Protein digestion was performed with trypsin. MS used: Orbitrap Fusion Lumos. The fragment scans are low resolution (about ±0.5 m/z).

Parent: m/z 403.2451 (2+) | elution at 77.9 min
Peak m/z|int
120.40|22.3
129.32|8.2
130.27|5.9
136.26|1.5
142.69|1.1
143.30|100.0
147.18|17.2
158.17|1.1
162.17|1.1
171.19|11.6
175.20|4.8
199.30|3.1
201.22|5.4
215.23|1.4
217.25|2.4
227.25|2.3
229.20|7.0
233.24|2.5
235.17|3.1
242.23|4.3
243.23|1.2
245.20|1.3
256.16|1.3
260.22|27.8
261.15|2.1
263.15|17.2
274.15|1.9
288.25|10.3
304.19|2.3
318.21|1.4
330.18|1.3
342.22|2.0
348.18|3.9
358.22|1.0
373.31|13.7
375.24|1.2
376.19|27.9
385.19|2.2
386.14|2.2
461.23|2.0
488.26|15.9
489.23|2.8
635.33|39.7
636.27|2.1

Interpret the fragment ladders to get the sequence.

With m/z 403.2451 and charge 2+, the precursor has a neutral mass of 804.476 Da.

y series, reading in from the C-terminus, initial value water plus a proton (19.018):
y1 147.18: +128.16 = K/Q
y2 260.22: +113.04 = L/I
y3 373.31: +113.09 = L/I
y4 488.26: +114.95 = D
y5 635.33: +147.07 = F
Whole peptide (MH+) minus the last y ion: 170.15 = a gap consistent with A + V, or G + L/I

What the steps support is [170.15 Da]FDLL(K/Q); they leave the rest open. L is written for L/I.

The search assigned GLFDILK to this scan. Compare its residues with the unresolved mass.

170.15 Da is GL, whose residues add up to 170.106.
Its calculated mass is 804.475 Da, and the precursor gives 804.476.

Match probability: 99%
Peak assignments: 147.18 y(1); 260.22 y(2); 373.31 y(3); 488.26 y(4); 635.33 y(5); 171.19 b(2); 242.23 y(2)-18; 143.30 a(2); 489.23 y(4) iso1; 636.27 y(5) iso1